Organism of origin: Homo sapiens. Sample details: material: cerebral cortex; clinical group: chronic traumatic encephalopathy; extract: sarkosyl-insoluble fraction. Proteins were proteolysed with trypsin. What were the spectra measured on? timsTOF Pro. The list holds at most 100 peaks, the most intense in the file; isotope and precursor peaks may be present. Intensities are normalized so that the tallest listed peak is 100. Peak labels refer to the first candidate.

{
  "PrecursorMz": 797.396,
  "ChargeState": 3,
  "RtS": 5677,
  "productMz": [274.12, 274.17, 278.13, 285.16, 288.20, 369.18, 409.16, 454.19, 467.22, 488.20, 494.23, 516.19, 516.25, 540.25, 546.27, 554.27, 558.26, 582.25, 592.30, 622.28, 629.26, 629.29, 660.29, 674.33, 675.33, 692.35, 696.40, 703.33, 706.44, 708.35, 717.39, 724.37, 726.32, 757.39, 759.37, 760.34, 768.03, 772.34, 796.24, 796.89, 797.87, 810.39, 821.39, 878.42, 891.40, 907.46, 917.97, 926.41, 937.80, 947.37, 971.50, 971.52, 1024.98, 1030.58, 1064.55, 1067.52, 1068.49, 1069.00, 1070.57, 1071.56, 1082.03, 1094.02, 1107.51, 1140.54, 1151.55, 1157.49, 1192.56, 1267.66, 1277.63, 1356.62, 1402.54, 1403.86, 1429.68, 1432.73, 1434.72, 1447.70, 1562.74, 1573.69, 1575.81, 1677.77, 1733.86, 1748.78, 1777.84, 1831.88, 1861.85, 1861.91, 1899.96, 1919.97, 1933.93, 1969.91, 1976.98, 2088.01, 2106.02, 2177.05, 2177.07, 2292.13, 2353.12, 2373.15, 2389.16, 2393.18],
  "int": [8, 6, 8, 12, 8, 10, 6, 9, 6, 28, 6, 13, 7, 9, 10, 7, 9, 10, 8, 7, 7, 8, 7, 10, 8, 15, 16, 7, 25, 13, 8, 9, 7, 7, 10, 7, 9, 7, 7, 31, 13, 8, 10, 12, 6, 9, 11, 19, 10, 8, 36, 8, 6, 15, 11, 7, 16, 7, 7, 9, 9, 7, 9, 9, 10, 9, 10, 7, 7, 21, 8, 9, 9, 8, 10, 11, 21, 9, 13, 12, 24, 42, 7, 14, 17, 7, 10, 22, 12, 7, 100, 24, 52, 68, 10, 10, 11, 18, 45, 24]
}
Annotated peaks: y6 (696.40) | y8 (971.50) | y9 (1070.57) | y12 (1432.73) | y15 (1733.86) | y17 (1919.97) | y18 (1976.98) | y19 (2106.02) | y20 (2177.05) | b3 (285.16) | b6 (558.26) | b8 (772.34) | b12 (1192.56) | y11-H2O (1267.66) | y12-NH3++ (708.35) | y13-H2O++ (757.39) | y19-H2O (2088.01) | b5-NH3 (454.19) | b6-H2O (540.25) | b16-NH3 (1677.77)
Top candidate: VNAEGSVDSVFSQVC(pam)THLDALK [99%]
Modifications: propionamide on C15
Chemical formula: C102H164N28O36S
Matched intensity: 33%
Cleavages seen: 12 of 21
Observed mass: 2389.166 Da
Order not shown by the fragments: V1-N2, S9-V10, F11-S12, C15-T16, H17-K22